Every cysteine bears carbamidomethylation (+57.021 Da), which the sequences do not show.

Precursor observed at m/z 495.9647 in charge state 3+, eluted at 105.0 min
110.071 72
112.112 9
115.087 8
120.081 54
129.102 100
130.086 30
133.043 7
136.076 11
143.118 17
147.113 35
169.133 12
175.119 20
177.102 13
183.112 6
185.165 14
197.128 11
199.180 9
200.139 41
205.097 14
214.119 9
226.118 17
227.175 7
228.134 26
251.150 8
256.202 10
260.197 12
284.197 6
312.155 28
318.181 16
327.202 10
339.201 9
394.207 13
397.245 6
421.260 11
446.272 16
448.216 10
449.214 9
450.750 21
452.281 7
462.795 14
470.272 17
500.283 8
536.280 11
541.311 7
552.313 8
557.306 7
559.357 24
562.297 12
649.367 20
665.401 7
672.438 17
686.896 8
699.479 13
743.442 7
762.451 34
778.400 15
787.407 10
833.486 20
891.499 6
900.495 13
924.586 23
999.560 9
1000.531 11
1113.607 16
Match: [Delta:H(2)C(2)]-IGDLHPQIVNLLK
Reliability: 65%
Runners-up: another sequence or form (35%)
What each peak is: immonium H 110.071 | a1 112.112 | y1-H2O 129.102 | y1-NH3 130.086 | y1 147.113 | a2 169.133 | b2 197.128 | y2 260.197 | b3 312.155 | internal-IVN 327.202 | internal-PQI 339.201 | b7^2 394.207 | b8^2 450.750 | y8^2 462.795 | b9^2 500.283 | internal-PQIVN 552.313 | b10^2 557.306 | b5 562.297 | internal-PQIVNL 665.401 | y6 699.479 | prec^2 743.442 | b7 787.407 | b8 900.495 | y8 924.586 | b9 999.560 | b10 1113.607

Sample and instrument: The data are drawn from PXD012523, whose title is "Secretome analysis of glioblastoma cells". The analysed material came from Homo sapiens. The study asks which proteins glioblastoma cells secrete under hypoxia in a PERK-dependent way. Conditioned serum-free media from LN308 cells were collected after 72 h under hypoxia or normoxia, with or without the PERK inhibitor GSK2606414, and analysed by label-free shotgun proteomics. The protease here was trypsin. The instrument was Q Exactive, and the fragmentation method was HCD.